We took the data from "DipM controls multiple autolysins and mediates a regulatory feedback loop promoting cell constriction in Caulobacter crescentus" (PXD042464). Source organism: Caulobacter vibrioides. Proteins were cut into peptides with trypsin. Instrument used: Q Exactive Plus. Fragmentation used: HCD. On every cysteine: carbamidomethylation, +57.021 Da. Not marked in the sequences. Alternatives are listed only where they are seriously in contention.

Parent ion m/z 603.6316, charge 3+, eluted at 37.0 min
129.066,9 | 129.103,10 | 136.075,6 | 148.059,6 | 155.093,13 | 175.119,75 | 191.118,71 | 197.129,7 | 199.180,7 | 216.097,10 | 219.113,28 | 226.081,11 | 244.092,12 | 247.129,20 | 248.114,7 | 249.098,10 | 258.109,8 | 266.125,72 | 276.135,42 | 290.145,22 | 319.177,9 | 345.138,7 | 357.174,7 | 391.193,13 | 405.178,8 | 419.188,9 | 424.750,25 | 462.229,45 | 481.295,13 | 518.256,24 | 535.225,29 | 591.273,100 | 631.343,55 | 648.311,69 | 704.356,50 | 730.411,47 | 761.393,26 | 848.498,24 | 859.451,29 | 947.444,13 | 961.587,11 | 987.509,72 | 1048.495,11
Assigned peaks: y1 (175.119); int(TN) (216.097); int(NE-H2O) (226.081); int(NE) (244.092); b2-H2O (248.114); b2-NH3 (249.098); b2 (266.125); int(TNE) (345.138); int(NEI) (357.174); y3 (391.193); y4 (462.229); b5 (535.225); y5 (591.273); b6 (648.311); y6 (704.356); b7 (761.393); y8 (947.444); y9 (1048.495)
Peptide: HQPGDILTNEIEASER
Match confidence: very strong, 99%
Precursor mass error: +1.6 ppm
Cleavages seen: 10 of 15
Protein: GntR-family transcriptional regulator (CCNA_01487, A0A0H3C875)
Position in protein: 40-55
Taxon: Caulobacter vibrioides
Precursor neutral mass: 1807.873 Da
Residues whose order the peaks leave open: H1-Q2, P3-D5, N9-E10, S14-E15
Likely co-fragmented peptide: AFGAEVIVEDR, charge 2, m/z 603.31; its peaks: b2 (219.113); b3 (276.135); y2 (290.145); y3 (419.188); y4 (518.256); y5 (631.343); y6 (730.411); y7 (859.451); y9 (987.509)